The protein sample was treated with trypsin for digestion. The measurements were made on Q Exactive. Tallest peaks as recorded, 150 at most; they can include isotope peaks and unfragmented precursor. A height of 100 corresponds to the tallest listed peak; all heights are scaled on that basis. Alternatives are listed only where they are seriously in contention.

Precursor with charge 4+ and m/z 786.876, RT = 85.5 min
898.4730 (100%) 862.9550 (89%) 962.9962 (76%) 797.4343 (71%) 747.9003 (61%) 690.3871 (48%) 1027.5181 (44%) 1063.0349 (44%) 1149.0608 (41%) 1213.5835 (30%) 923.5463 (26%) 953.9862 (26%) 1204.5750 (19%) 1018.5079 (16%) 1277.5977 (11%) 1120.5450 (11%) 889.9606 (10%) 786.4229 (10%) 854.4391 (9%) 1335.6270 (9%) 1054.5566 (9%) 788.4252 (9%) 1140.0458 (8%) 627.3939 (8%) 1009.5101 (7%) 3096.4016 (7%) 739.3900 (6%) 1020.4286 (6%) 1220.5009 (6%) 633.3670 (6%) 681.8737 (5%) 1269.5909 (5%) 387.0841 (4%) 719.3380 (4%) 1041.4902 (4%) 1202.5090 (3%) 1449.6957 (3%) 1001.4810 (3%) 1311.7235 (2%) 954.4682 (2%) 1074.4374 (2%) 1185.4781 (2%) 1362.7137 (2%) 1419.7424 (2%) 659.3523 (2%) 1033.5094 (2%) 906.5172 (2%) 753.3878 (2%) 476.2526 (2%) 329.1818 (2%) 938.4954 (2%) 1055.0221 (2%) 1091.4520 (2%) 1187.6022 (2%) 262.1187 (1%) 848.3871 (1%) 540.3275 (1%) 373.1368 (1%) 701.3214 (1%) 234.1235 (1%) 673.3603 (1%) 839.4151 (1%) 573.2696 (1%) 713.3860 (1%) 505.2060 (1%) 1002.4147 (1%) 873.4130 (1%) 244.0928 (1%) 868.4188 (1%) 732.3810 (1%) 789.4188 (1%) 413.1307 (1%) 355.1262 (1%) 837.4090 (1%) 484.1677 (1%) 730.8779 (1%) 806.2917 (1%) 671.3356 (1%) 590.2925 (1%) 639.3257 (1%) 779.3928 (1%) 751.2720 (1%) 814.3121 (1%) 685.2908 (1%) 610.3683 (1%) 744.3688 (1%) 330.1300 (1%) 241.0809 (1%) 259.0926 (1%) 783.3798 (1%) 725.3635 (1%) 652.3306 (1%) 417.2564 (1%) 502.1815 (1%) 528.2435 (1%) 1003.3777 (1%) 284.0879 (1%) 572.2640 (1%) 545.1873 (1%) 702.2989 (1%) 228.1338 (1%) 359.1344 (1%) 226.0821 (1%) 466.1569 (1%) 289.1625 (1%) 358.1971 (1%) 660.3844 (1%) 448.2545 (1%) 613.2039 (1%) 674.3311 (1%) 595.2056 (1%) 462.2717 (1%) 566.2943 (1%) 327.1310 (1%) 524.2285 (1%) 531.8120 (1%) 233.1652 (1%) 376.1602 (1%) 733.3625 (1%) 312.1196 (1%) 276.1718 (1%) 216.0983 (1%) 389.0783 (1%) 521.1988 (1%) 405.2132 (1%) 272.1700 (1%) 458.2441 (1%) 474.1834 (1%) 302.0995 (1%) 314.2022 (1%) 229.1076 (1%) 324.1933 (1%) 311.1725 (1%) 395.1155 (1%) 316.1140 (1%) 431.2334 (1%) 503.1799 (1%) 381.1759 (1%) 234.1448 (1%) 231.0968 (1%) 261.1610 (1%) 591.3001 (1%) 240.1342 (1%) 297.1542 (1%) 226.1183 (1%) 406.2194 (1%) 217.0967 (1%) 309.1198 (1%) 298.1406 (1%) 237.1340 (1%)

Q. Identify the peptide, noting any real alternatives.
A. TLNFNEEGDAEEAMVDNWRPAQPLKNR (0.99)

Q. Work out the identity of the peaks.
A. {"898.4730": "y15^2", "862.9550": "y14^2", "962.9962": "y16^2", "797.4343": "y13^2", "747.9003": "y12^2", "690.3871": "y11^2", "1027.5181": "y17^2", "1063.0349": "y18^2", "1149.0608": "y20^2", "1213.5835": "y21^2", "923.5463": "y8", "953.9862": "y16-18^2", "1204.5750": "y21-18^2", "1018.5079": "y17-18^2", "1120.5450": "y19^2", "889.9606": "y15-17^2", "854.4391": "y14-17^2", "1140.0458": "y20-18^2", "627.3939": "y5", "739.3900": "y12-17^2", "1020.4286": "b9", "1220.5009": "b11", "633.3670": "y10^2", "681.8737": "y11-17^2", "1269.5909": "y22-17^2", "719.3380": "b6", "1074.4374": "b10-17", "906.5172": "y8-17", "476.2526": "b4", "329.1818": "b3", "262.1187": "int. NF", "848.3871": "b7", "540.3275": "y9^2", "373.1368": "int. NEE", "701.3214": "b6-18", "234.1235": "int. NF-28", "573.2696": "b5-17", "505.2060": "int. NFNE", "1002.4147": "b9-18", "244.0928": "int. NE", "355.1262": "int. NEE-18", "590.2925": "b5", "610.3683": "y5-17", "330.1300": "int. AEE", "241.0809": "int. EE-18", "259.0926": "int. EE", "417.2564": "y3", "284.0879": "int. EGD-18", "228.1338": "int. LN", "226.0821": "int. NE-18", "289.1625": "y2", "448.2545": "a4", "462.2717": "y8^2", "531.8120": "y9-17^2", "376.1602": "int. NFN", "312.1196": "int. AEE-18", "276.1718": "y7^3", "216.0983": "int. NE-28", "458.2441": "b4-18", "302.0995": "int. EGD", "314.2022": "y5^2", "311.1725": "b3-18", "316.1140": "int. EEG", "231.0968": "int. EE-28", "591.3001": "b5+i", "297.1542": "int. PAQ", "226.1183": "int. QP"}

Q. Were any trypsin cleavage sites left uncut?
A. It contains 1, located after K25.

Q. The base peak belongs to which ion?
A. That's y15^2 at m/z 898.4730, in other words the last 15 residues (AMVDNWRPAQPLKNR), charge 2+.